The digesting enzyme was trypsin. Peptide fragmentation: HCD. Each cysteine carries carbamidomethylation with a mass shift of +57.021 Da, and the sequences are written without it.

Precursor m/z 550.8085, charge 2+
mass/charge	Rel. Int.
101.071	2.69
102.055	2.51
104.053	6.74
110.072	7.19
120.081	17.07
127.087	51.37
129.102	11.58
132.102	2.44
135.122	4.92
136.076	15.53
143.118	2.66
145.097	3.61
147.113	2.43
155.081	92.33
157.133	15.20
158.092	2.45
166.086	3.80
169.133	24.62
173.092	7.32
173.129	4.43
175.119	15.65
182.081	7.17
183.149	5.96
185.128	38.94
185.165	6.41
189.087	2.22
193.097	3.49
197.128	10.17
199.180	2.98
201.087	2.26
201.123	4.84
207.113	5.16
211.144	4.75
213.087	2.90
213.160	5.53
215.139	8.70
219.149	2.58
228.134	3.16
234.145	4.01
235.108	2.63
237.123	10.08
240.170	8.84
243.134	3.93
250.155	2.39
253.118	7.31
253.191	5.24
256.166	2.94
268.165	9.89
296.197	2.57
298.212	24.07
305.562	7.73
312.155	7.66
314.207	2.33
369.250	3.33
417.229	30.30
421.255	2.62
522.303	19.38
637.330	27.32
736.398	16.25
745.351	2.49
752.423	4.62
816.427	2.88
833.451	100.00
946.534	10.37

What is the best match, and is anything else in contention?
GPLPVDTFVR
Conf.: high

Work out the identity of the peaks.
833.451: y7+, 155.081: b2+, 127.087: a2+, 417.229: y7++, 637.330: y5+, 169.133: internal-PV-CO, 522.303: y4+, 120.081: imm. F, 736.398: y6+, 175.119: y1+, 946.534: y8+, 197.128: internal-PV, 268.165: b3+, 240.170: a3+, 312.155: internal-PVD, 183.149: internal-PL-CO, 211.144: internal-PL, 816.427: y7-NH3+, 421.255: y3+, 158.092: y1-NH3+, 250.155: b3-H2O+